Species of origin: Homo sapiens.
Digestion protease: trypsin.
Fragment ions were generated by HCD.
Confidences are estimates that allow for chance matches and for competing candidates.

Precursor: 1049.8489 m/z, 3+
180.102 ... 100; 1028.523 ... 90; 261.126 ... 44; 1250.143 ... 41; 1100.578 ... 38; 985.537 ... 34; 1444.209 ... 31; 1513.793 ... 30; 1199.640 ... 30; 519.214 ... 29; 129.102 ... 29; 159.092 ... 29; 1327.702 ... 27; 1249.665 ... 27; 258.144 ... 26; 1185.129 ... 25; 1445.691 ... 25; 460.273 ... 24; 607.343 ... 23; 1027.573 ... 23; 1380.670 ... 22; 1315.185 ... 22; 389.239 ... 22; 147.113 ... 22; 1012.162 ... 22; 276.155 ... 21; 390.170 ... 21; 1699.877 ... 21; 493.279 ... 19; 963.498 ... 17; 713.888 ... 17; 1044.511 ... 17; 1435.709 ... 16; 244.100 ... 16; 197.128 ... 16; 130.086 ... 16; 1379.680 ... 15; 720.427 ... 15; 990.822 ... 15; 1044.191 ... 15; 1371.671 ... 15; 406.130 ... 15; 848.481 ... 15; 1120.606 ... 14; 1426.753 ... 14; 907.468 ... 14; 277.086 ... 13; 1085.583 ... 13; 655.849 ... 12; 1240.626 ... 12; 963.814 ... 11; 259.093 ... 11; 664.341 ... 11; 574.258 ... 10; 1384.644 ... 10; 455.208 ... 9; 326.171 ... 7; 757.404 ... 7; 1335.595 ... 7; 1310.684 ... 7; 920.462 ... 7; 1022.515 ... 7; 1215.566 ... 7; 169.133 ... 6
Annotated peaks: y1 (147.11); y2 (276.16); y3 (389.24); y4 (460.27); y5 (607.34); y6 (720.43); y7 (848.48); y8 (985.54); y8²⁺ (493.28); y9 (1100.58); y10 (1199.64); y11 (1327.70); y11²⁺ (664.34); y12 (1426.75); y12²⁺ (713.89); y13 (1513.79); y13²⁺ (757.40); y14 (1699.88); y17²⁺ (1027.57); y19²⁺ (1120.61); y20²⁺ (1185.13); y21²⁺ (1249.67); y22²⁺ (1315.19); y23²⁺ (1379.68); y24²⁺ (1444.21); b2 (261.13); b3 (390.17); b4 (519.21); b11 (1335.60); y1-H2O (129.10); y1-NH3 (130.09); y2-H2O (258.14); y11-NH3 (1310.68); y11-NH3²⁺ (655.85); y21-H2O²⁺ (1240.63); y24-NH3²⁺ (1435.71); b2-CH4SO (197.13); b3-CH4SO (326.17); p-NH3³⁺ (1044.19); int(EE) (259.09); int(M[Oxidation]E) (277.09); int(M[Oxidation]EE) (406.13); W immonium (159.09)
Match: LM[Oxidation]EEMEEADKLLWSVQVDHQLFALEK [secure, 99%]
Elemental formula: C140H219N33O45S2
Error: -1.8 ppm
Cleavages seen: 22 of 25
Source protein: KICSTOR complex protein ITFG2 (ITFG2, Q969R8)
Protein positions: 287-312
Measured neutral mass: 3146.525 Da